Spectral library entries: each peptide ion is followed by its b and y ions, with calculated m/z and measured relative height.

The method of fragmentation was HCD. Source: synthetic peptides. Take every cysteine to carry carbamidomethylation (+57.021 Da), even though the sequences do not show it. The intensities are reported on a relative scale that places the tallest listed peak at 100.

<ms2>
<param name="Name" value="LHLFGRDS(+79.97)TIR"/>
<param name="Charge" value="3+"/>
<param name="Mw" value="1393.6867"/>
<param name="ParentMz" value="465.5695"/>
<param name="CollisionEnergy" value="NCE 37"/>
<masses>175.119 251.150 288.203 364.234 389.251 516.237 572.779</masses>
<heights>76 100 8 11 15 9 8</heights>
<annotation>"y1" "b2" "y2" "b3" "y3" "y8(2+)" "y9(2+)"</annotation>
</ms2>

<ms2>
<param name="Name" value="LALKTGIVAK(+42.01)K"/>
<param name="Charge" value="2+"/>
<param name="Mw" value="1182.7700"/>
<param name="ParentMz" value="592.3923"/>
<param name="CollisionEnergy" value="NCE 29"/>
<masses>147.113 185.128 298.213 317.218 388.255 426.307 443.790 487.324 500.332 527.355 535.850 584.377 600.408 657.429 697.461 758.477 796.529 867.566 886.572 999.656 1037.672 1070.693</masses>
<heights>20 35 13 20 23 6 33 17 50 14 33 2 7 43 9 100 9 13 41 18 9 2</heights>
<annotation>"y1" "b2" "b3" "y2" "y3" "b4" "y8(2+)" "y4" "y9(2+)" "b5" "y10(2+)" "b6" "y5" "y6" "b7" "y7" "b8" "b9" "y8" "y9" "b10" "y10"</annotation>
</ms2>

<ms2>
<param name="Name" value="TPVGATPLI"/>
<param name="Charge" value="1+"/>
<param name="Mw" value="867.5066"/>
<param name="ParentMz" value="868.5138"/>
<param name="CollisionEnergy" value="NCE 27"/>
<masses>199.108 245.186 298.176 342.239 355.198 426.235 443.286 527.282 571.345 624.335 670.413 737.419 767.466</masses>
<heights>6 3 9 45 8 34 26 100 3 3 3 19 4</heights>
<annotation>"b2" "y2" "b3" "y3" "b4" "b5" "y4" "b6" "y6" "b7" "y7" "b8" "y8"</annotation>
</ms2>

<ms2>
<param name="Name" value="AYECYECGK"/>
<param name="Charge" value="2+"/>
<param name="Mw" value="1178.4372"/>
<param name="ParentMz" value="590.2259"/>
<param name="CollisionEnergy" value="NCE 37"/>
<masses>147.113 204.134 235.108 328.639 364.165 493.208 656.271 816.302 945.344 1108.407</masses>
<heights>9 28 40 1 100 33 31 27 22 1</heights>
<annotation>"y1" "y2" "b2" "y5(2+)" "y3" "y4" "y5" "y6" "y7" "y8"</annotation>
</ms2>

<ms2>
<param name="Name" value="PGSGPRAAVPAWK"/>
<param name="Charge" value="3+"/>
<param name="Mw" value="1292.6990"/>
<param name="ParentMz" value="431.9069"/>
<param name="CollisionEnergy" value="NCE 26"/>
<masses>147.113 155.081 251.145 276.648 333.192 347.685 397.219 404.229 445.746 481.264 498.293 501.282 526.804 570.320 598.830 600.350 694.363 793.432 961.521</masses>
<heights>20 7 3 1 13 7 13 3 12 10 1 15 4 23 100 2 4 19 19</heights>
<annotation>"y1" "b2" "y4(2+)" "b6(2+)" "y2" "b8(2+)" "b9(2+)" "y3" "b10(2+)" "b11(2+)" "y9(2+)" "y4" "y10(2+)" "y11(2+)" "y12(2+)" "y5" "b8" "b9" "b11"</annotation>
</ms2>

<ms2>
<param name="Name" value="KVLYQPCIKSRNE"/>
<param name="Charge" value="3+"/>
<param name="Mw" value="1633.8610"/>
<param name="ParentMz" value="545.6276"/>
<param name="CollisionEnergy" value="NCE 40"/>
<masses>148.060 228.171 262.103 317.169 341.255 418.204 453.727 502.253 504.318 505.237 566.282 632.377 633.331 647.814 704.356 746.416 753.890 906.446 1003.499 1131.557 1294.621</masses>
<heights>18 7 1 2 4 5 8 39 5 29 1 6 39 2 5 23 2 17 100 7 5</heights>
<annotation>"y1" "b2" "y2" "y5(2+)" "b3" "y3" "y7(2+)" "y8(2+)" "b4" "y4" "y9(2+)" "b5" "y5" "y10(2+)" "y11(2+)" "y6" "y12(2+)" "y7" "y8" "y9" "y10"</annotation>
</ms2>

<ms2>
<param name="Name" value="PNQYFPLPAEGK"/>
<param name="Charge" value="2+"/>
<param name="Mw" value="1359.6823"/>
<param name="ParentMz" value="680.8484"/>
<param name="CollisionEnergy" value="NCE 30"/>
<masses>147.113 204.134 212.103 333.177 340.162 356.205 404.214 429.740 501.267 503.225 614.351 650.293 711.404 747.346 858.472 860.430 1021.535 1149.594 1157.563 1263.637</masses>
<heights>4 14 47 9 52 2 4 2 90 23 7 17 100 4 49 7 24 11 2 7</heights>
<annotation>"y1" "y2" "b2" "y3" "b3" "y7(2+)" "y4" "y8(2+)" "y5" "b4" "y6" "b5" "y7" "b6" "y8" "b7" "y9" "y10" "b10" "y11"</annotation>
</ms2>